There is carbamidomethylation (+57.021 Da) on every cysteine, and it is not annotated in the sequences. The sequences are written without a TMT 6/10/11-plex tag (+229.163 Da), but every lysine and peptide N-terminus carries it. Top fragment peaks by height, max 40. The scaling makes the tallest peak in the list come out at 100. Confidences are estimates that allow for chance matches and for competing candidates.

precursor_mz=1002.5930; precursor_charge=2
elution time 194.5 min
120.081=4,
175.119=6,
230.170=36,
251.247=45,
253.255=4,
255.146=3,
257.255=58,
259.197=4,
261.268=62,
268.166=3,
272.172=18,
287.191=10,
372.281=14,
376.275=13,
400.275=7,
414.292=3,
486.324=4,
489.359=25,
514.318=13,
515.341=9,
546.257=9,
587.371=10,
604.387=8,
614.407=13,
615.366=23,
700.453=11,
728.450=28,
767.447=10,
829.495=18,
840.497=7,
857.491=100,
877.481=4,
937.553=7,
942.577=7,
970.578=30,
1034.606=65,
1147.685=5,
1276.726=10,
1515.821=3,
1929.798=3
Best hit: GINTLEIPGLYDLK
Posterior probability: 0.99
Could also be: nothing close
Modifications: only the fixed ones | Error: +0.3 ppm | Matched intensity: 66% | Backbone bonds with an ion: 12 of 13 | Protein's organism: Mytilus galloprovincialis | Observed mass: 2003.171 Da
Labelled peaks: 230.170 is whole tag; 259.197 is a1; 268.166 is int(IPG); 287.191 is b1; 372.281 is a2; 376.275 is y1; 400.275 is b2; 486.324 is a3; 489.359 is y2; 514.318 is b3; 546.257 is int(PGLYD); 587.371 is a4; 604.387 is y3; 615.366 is b4; 700.453 is a5; 728.450 is b5; 767.447 is y4; 829.495 is a6; 857.491 is b6; 937.553 is y6; 942.577 is a7; 970.578 is b7; 1034.606 is y7; 1147.685 is y8; 1276.726 is y9; 1515.821 is b12

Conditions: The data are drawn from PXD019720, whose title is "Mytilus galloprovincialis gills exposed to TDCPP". The sample comes from Mytilus galloprovincialis. Sample details: run type: fraction series; material: gills; mixed conditions: control, solvent control (acetone) and TDCPP 10 µg/L at 7 and 28 days; extract: high pH reversed-phase peptide fraction; fraction: fraction 6. The proteins had been digested by trypsin. The spectra were recorded on LTQ Orbitrap Elite.